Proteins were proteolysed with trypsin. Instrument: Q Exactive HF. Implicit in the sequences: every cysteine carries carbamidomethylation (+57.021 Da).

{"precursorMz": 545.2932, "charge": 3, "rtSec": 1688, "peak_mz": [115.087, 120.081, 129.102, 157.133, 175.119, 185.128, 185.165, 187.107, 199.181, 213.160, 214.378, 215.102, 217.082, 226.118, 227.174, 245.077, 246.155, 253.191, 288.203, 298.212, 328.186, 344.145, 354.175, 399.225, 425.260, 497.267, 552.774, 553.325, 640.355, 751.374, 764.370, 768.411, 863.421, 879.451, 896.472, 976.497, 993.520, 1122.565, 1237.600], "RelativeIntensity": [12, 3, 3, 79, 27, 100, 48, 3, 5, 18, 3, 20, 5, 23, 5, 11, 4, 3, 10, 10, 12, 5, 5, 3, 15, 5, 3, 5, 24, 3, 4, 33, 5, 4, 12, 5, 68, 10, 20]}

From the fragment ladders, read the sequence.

A neutral mass of 1632.858 Da follows from the precursor at m/z 545.2932 with charge 3+.

The y-ion series, read from the C-terminus, with a start of 19.018 (water plus a proton):
y1 175.119: +156.101 = R
y2 288.203: +113.084 = L/I
y3 425.260: +137.057 = H
y4 553.325: +128.065 = Q
y5 640.355: +87.030 = S
y6 768.411: +128.056 = Q
y7 896.472: +128.061 = Q
y8 993.520: +97.048 = P
y9 1122.565: +129.045 = E
y10 1237.600: +115.035 = D
Going from the last y ion to the whole peptide (MH+): 396.27 = an unassigned stretch

b-ion ladder, read starting at the N-terminus, from a single proton (1.007):
b2 185.128: +184.121 = possibly A + L/I
b3 298.212: +113.084 = L/I

Across the two ladders, b 298.212 to the complement of y 1237.600: 99.06 = V

So far the sequence reads (184.121 Da)LVDEPQQSQHLR, with masses in place of the unread parts. L is written for L/I.

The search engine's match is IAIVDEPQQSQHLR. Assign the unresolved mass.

184.121: IA, 184.121 by calculation
The peptide's calculated mass is 1632.858 Da.

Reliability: near certain, 99%
Ion assignments: 185.13 -> b2 | 157.13 -> a2 | 993.52 -> y8 | 185.17 -> int IV-CO | 768.41 -> y6 | 175.12 -> y1 | 640.36 -> y5 | 226.12 -> int PQ | 215.10 -> int VD | 1237.60 -> y10 | 213.16 -> int IV | 425.26 -> y3 | 896.47 -> y7 | 328.19 -> int IVD | 245.08 -> int DE | 298.21 -> b3 | 288.20 -> y2 | 1122.57 -> y9 | 344.15 -> int VDE | 217.08 -> int DE-CO | 354.18 -> int PQQ | 497.27 -> y8 2+ | 976.50 -> b9-H2O | 553.33 -> y4 | 879.45 -> y7-NH3 | 751.37 -> y6-NH3 | 187.11 -> int VD-CO | 399.23 -> int AIVD | 552.77 -> y9-H2O 2+